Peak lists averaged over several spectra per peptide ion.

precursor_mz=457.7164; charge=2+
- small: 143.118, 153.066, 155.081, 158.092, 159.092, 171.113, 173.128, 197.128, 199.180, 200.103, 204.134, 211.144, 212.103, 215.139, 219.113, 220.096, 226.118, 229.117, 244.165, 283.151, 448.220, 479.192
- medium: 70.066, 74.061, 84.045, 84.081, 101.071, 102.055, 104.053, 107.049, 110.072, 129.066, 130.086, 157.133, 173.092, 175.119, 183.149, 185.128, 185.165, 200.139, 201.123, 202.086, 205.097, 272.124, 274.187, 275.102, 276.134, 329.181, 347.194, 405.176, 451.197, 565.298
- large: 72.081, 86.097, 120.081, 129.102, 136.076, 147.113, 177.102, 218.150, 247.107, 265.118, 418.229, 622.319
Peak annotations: y1 147.113; y2 218.150; y3 347.194; y4 418.229; y5 565.298; y5²⁺ 283.151; y6 622.319; y1-H2O 129.102; y1-NH3 130.086; y2-H2O 200.139; y2-NH3 201.123; y3-H2O 329.181; b2-H2O 275.102; b4-H2O 479.192; a1 102.055; a2 265.118; int GF-CO 177.102; int GF 205.097; int FA 219.113; int AEA 272.124; int GFA 276.134; int GFAE 405.176; imm(E-H2O) 84.045; imm(K-NH3) 84.081; imm(F) 120.081; imm(Y) 136.076
Matches:
1. EYGFAEAK - 99%
Mods: none | Calculated mass: 913.4181 Da | Share of listed intensity explained: 60% | Bonds covered: 6 of 7 | Taxon: Escherichia coli | Order not fixed by the main ion series: E1-Y2

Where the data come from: The biological material was derived from Escherichia coli. Fragmentation by HCD.